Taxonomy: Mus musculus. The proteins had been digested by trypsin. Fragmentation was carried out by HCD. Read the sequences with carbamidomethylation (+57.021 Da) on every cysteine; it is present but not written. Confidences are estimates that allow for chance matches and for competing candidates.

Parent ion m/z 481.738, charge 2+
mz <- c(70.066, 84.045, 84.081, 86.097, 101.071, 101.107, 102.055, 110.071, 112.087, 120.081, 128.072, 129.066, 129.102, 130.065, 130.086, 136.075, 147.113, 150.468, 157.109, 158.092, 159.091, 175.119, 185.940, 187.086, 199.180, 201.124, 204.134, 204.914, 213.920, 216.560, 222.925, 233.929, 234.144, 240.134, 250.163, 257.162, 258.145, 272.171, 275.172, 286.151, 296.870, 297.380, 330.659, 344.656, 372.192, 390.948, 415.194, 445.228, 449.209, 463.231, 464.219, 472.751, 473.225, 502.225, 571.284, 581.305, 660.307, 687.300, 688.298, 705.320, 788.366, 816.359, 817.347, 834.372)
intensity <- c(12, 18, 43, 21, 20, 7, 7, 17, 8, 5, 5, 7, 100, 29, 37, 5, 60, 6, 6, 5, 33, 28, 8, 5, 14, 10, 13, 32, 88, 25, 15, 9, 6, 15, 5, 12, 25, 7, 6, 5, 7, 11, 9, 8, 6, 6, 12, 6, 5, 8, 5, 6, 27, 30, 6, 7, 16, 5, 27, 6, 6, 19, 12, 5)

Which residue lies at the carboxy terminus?
Lysine (K)

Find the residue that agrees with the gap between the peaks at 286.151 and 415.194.
The gap comes to 129.043. The residue that fits is glutamate (E), residue mass 129.043.

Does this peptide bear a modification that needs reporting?
No, none to report.

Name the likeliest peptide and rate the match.
1. REESWQK [95%]

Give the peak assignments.
- E-H2O immonium, 84.045
- K-NH3 immonium, 84.081
- Q immonium, 101.071
- K immonium, 101.107
- E immonium, 102.055
- R-NH3 immonium, 112.087
- y(1)-H2O, 129.102
- y(1)-NH3, 130.086
- y(1), 147.113
- W immonium, 159.091
- y(2)-H2O, 257.162
- y(2)-NH3, 258.145
- y(2), 275.172
- b(2), 286.151
- b(5)++, 344.656
- b(3), 415.194
- parent-NH3++, 473.225
- b(4), 502.225
- a(5), 660.307
- b(5), 688.298
- y(6)-H2O, 788.366
- b(6), 816.359